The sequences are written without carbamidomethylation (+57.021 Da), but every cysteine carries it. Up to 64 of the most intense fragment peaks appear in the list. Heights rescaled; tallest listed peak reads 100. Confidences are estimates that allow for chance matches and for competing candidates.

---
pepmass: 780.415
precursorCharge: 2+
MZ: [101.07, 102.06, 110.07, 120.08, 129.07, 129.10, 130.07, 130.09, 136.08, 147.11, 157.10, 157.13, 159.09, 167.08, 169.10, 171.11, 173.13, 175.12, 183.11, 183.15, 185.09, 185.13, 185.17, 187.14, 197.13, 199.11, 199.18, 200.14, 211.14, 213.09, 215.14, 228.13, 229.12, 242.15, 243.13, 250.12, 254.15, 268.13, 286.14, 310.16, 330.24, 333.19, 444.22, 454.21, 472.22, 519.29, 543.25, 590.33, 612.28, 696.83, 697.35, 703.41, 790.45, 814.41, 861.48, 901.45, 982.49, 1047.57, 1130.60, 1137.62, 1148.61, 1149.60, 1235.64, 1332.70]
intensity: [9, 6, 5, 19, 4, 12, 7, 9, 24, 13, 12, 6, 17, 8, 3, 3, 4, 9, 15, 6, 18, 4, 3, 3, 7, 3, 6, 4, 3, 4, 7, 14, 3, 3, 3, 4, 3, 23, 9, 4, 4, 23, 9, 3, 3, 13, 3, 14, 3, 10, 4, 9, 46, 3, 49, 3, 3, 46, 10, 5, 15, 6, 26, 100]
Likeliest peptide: GAVPSTWASLASVWK
Conf.: high, 99%
Lower-ranked matches: nothing close
Modified residues: none | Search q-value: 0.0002 | Order taken from the database: G1-A2, S12-V13
Ion assignments: 101.07 a2, 129.07 b2, 129.10 y1-H2O, 130.09 y1-NH3, 147.11 y1, 157.10 int. PS-CO, 157.13 int. LA-CO, 159.09 immonium W, 167.08 int. PS-H2O, 171.11 int. AV, 185.09 int. PS, 185.13 int. LA, 197.13 int. VP, 200.14 a3, 228.13 b3, 268.13 int. PST-H2O, 286.14 int. PST, 333.19 y2, 444.22 int. ASVW, 472.22 int. PSTW, 519.29 y4, 543.25 int. PSTWA, 590.33 y5, 703.41 y6, 790.45 y7, 861.48 y8, 1047.57 y9, 1130.60 y10-H2O, 1148.61 y10, 1235.64 y11, 1332.70 y12

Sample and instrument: Material from Trypanosoma brucei was analysed. Enzyme: trypsin. For these measurements the instrument was Q Exactive. These are deconvoluted peaks, so an ion of higher charge, the precursor included, can appear at its 1+ m/z.